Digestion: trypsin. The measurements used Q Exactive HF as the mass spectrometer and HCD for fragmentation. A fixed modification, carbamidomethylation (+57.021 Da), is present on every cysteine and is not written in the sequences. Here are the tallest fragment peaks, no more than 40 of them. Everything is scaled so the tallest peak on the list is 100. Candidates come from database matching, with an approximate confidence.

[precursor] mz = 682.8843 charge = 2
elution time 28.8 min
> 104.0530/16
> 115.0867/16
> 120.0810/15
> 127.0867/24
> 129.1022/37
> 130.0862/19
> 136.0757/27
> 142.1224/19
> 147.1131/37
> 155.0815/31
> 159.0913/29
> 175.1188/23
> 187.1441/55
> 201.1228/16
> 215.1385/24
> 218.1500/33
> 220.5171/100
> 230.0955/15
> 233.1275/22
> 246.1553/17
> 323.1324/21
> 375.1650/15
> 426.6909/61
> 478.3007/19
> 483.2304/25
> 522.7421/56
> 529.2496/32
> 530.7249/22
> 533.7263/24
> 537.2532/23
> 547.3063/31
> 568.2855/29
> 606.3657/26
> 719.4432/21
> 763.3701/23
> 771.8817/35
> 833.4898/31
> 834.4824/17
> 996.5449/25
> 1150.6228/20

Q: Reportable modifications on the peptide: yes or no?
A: The answer is no.

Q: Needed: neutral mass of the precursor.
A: Computed: 1363.754 Da. Method: (m/z − 1.00728) × 2.

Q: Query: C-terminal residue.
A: Lysine, K.

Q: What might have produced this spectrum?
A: ITGPYNIQFIAK (99%)

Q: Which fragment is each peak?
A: 187.1441 -> a2, 147.1131 -> y1, 129.1022 -> y1-H2O, 218.1500 -> y2, 547.3063 -> y9++, 833.4898 -> y7, 136.0757 -> Y immonium, 606.3657 -> y5, 996.5449 -> y8, 215.1385 -> b2, 719.4432 -> y6, 1150.6228 -> y10, 130.0862 -> y1-NH3, 478.3007 -> y4, 201.1228 -> y2-NH3, 375.1650 -> internal PYN, 120.0810 -> F immonium

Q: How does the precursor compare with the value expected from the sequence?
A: +3.0 ppm, based on a calculated m/z of 682.8823.